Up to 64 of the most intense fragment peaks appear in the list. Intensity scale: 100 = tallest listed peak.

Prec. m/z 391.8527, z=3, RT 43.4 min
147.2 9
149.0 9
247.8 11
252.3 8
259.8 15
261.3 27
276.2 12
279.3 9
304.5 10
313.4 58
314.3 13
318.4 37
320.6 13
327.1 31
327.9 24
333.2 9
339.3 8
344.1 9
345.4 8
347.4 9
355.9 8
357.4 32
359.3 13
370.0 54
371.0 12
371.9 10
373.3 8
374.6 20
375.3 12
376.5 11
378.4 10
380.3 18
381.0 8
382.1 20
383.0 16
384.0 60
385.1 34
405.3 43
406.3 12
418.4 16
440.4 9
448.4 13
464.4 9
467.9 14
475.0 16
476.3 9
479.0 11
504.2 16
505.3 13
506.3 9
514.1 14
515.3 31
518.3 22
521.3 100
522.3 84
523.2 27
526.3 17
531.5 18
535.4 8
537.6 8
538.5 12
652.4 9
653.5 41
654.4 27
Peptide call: KEYTMGWMK
Estimated confidence: 99%
PTMs: none | Chemical formula: C53H80N12O14S2 | Theoretical neutral mass: 1172.5358 Da | Explained intensity: 19% | Backbone bonds with an ion: 4 of 8 | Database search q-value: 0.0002 | Taxon: Mus musculus | Observed mass: 1172.536 Da
Fragment matches: 147.2: y1; 464.4: y3; 521.3: y4; 261.3: y4(2+); 652.4: y5; 653.5: b5; 355.9: b6(2+); 252.3: y4-H2O(2+); 327.1: b5(2+) or y5(2+)

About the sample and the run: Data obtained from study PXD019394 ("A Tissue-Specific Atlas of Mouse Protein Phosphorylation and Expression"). Taxon: Mus musculus. Conditions of this sample: run type: fraction series; material: brain; extract: whole proteome, in-gel tryptic digest; fraction: 9. Proteolysis: trypsin. Fragmentation was carried out by CID, with LTQ Orbitrap as the instrument. Fragments were measured at unit resolution, so match them within 0.5 m/z.